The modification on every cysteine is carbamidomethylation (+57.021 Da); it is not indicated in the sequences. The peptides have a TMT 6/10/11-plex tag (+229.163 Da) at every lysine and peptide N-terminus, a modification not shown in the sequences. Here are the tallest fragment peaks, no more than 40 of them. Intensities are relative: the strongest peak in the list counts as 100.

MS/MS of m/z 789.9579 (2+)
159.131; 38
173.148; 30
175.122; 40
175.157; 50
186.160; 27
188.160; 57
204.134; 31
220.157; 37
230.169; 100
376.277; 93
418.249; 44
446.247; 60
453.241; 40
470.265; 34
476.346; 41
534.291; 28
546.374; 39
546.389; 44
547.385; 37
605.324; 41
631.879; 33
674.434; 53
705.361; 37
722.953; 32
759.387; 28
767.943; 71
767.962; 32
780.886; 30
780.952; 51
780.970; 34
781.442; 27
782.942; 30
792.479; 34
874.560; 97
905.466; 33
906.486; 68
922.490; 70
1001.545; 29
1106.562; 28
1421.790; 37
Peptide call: DTSATSLQAVK
Reliability: 0.99
Molecular formula: C62[13C]8H121N15[15N]2O23; Monoisotopic mass: 1577.9030 Da; Bonds covered: 5 of 10; Neutral mass: 1577.901 Da
Assigned peaks:
159.131; 38 unassigned
173.148; 30 unassigned
175.122; 40 unassigned
175.157; 50 unassigned
186.160; 27 unassigned
188.160; 57 unassigned
204.134; 31 unassigned
220.157; 37 unassigned
230.169; 100 cleaved tag
376.277; 93 y1
418.249; 44 a2
446.247; 60 b2
453.241; 40 unassigned
470.265; 34 unassigned
476.346; 41 unassigned
534.291; 28 unassigned
546.374; 39 unassigned
546.389; 44 y3
547.385; 37 unassigned
605.324; 41 unassigned
631.879; 33 unassigned
674.434; 53 y4
705.361; 37 b5
722.953; 32 unassigned
759.387; 28 unassigned
767.943; 71 unassigned
767.962; 32 unassigned
780.886; 30 unassigned
780.952; 51 precursor-H2O(2+)
780.970; 34 unassigned
781.442; 27 precursor-NH3(2+)
782.942; 30 unassigned
792.479; 34 unassigned
874.560; 97 y6
905.466; 33 b7
906.486; 68 unassigned
922.490; 70 unassigned
1001.545; 29 unassigned
1106.562; 28 unassigned
1421.790; 37 unassigned

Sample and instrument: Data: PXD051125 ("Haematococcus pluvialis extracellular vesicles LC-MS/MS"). Recorded for this sample: organism: Haematococcus pluvialis; material: extracellular vesicles from culture medium; treatment: high light (350 µmol/m2/s) and sodium acetate (45 mM) stress; extract: exosome protein extraction kit, tryptic peptides; method: TMT labelling, HPLC fractionation, LC-MS/MS. enzyme=trypsin.